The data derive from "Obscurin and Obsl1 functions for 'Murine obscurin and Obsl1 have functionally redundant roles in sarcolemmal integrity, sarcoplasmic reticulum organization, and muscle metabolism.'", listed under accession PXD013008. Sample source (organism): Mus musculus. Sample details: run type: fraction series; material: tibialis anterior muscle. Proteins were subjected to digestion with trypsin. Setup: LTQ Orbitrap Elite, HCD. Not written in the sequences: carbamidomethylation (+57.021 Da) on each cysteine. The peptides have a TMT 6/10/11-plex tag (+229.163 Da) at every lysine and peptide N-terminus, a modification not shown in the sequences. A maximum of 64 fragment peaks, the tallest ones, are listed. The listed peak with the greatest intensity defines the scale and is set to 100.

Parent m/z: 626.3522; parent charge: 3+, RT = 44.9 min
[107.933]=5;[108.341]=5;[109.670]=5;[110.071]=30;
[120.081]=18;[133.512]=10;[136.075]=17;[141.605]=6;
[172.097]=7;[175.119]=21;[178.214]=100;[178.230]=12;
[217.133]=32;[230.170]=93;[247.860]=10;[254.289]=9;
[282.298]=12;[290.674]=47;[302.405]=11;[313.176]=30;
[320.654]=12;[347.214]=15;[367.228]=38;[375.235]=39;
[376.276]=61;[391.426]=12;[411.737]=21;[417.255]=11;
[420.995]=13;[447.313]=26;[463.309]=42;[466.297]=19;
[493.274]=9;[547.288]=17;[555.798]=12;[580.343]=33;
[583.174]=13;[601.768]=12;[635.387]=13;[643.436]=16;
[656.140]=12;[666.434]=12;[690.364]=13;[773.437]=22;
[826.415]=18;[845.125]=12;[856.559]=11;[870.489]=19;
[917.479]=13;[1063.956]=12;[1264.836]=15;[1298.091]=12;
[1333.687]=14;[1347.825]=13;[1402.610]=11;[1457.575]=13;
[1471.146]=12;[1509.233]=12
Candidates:
  HVNLEGQPFYSK [near certain]
Modifications: only the fixed ones
Chemical formula: C81[13C]8H135N19[15N]2O23
Error: +5.3 ppm
Matched intensity: 41%
Backbone bonds with an ion: 9 of 11
From protein: LIM domain-binding protein 3 (Ldb3, Q9JKS4)
Protein positions: 697-708
Protein's organism: Mus musculus
Observed mass: 1876.035 Da
Peptide ends: one end was not made by the enzyme
Peaks accounted for: 376.276 = y1 | 463.309 = y2 | 773.437 = y4 | 870.489 = y5 | 367.228 = b1 | 466.297 = b2 | 580.343 = b3 | 290.674 = b3++ | 347.214 = b4++ | 411.737 = b5++ | 110.071 = imm. H | 120.081 = imm. F | 136.075 = imm. Y | 230.170 = whole tag